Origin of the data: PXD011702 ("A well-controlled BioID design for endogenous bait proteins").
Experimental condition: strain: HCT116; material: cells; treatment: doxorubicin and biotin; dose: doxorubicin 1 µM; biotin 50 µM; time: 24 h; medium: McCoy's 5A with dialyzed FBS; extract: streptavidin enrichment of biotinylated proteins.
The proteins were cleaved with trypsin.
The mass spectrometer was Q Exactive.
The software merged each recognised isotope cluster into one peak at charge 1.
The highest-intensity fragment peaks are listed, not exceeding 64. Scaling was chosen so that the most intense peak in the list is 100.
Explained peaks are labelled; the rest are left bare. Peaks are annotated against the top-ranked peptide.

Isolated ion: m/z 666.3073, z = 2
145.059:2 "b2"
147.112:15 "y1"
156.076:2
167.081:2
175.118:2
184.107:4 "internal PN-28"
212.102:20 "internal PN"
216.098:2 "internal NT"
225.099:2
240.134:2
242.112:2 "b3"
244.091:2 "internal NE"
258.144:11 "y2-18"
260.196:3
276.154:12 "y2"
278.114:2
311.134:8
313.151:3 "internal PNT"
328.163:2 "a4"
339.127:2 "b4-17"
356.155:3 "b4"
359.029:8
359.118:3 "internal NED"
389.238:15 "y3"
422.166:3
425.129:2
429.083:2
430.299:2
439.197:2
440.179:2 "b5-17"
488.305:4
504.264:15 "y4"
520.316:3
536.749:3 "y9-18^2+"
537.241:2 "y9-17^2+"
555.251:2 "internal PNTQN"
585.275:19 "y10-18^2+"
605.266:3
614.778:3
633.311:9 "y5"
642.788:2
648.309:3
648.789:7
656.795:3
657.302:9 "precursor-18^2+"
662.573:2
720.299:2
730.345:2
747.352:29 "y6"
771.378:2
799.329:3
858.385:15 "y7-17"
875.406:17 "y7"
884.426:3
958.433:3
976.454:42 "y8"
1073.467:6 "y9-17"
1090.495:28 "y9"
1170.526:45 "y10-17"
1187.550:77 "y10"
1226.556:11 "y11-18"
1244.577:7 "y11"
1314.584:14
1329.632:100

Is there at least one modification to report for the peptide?
None.

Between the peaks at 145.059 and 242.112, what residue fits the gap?
A difference of 97.053 is observed; it matches proline (P), residue mass 97.053.

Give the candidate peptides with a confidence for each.
SGPNTQNEDIEK
How sure: secure, 99%
Close rivals: none

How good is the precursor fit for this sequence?
The theoretical value, m/z 666.3073, yields a relative error of 0.0 ppm.